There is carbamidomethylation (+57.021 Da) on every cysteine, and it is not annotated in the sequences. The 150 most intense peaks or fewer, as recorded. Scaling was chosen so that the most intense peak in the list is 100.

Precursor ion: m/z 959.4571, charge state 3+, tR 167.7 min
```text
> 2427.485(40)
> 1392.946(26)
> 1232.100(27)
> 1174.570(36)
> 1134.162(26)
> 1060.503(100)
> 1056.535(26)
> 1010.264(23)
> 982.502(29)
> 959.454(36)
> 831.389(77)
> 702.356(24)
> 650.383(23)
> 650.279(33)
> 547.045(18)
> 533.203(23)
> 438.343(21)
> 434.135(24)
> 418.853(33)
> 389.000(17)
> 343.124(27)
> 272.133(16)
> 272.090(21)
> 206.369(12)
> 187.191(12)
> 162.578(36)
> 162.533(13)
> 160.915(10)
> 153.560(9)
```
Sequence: DSCAVITDLEEQLTQLTQENADLNR
Certainty: toss-up
Other possibilities: none
Peak labels: y_9 (1060.503), y_7 (831.389), p(3+) (959.454), b_4 (434.135), y_6 (702.356), b_5 (533.203), y_2-NH3 (272.133)

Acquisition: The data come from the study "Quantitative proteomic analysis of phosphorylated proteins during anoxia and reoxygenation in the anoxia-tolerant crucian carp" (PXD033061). The sample was prepared from Carassius carassius. Sample conditions: material: brain; extract: phosphopeptides (TiO2 enrichment). The digestion used trypsin. Instrument = Q Exactive.